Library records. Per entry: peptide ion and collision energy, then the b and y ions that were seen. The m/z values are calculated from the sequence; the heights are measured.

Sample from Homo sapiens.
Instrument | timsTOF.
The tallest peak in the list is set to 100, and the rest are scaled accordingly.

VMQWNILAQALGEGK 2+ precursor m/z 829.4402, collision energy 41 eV
231.116 73 b2
359.175 58 b3
390.198 100 y4
503.282 100 y5
545.254 57 b4
702.378 67 y7
773.415 32 y8
886.499 33 y9
1268.682 63 b11

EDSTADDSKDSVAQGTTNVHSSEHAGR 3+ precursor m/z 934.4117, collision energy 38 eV
332.109 83 b3
440.236 100 y4
656.311 63 y6
734.247 97 b7
743.343 27 y7
880.402 48 y8
926.930 72 y18^2
979.470 52 y9

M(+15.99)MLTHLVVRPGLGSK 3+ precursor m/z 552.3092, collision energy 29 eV
279.083 18 b2
291.166 21 y3
392.167 18 b3
456.785 36 y9^2
493.215 14 b4
513.327 31 y10^2
558.325 21 y6
581.856 34 y11^2
632.380 100 y12^2
688.922 34 y13^2
714.426 15 y7
743.358 9 b6
754.443 33 y14^2
754.907 16 b14^2
813.494 17 y8
912.562 18 y9
1025.647 6 y10
1162.705 3 y11